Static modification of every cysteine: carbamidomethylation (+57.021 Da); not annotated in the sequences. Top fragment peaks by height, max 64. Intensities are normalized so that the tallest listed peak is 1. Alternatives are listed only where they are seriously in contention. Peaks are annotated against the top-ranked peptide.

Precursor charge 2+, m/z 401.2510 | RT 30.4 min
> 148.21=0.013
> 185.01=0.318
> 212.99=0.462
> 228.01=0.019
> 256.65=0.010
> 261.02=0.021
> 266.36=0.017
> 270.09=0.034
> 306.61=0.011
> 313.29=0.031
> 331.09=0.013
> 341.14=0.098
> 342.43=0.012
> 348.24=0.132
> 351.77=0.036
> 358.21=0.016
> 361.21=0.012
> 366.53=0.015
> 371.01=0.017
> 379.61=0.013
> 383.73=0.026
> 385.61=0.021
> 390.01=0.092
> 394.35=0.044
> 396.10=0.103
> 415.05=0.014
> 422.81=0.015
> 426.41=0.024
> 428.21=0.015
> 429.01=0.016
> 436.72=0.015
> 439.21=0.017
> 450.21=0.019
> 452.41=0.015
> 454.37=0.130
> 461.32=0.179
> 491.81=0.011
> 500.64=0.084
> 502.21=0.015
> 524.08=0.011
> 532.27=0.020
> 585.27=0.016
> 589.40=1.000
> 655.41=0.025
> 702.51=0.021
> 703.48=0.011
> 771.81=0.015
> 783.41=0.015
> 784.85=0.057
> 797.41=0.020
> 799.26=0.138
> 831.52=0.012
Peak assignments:
261.02,y2 +NK
348.24,y3 +S
461.32,y4 +I
589.40,y6 +GA
702.51,y7 +L
351.77,y7²⁺
212.99,b2 +VL
270.09,b3 +G
341.14,b4 +A
454.37,b5 +I
655.41,b7 +SN
185.01,a2
313.29,a4
426.41,a5
703.48,y7 M+1
Shortlist:
1. VLGAISNK - 99%
Modified residues: none | Molecular formula: C35H64N10O11 | Precursor mass error: +14.8 ppm | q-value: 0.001 | Residues whose order the peaks leave open: none

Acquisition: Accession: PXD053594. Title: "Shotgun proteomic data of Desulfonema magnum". The sample comes from Desulfonema magnum str. Montpellier. The enzyme used for digestion was trypsin. Spectra from Bruker Daltonics amaZon series. Low-resolution MS/MS; allow 0.5 m/z on fragment masses.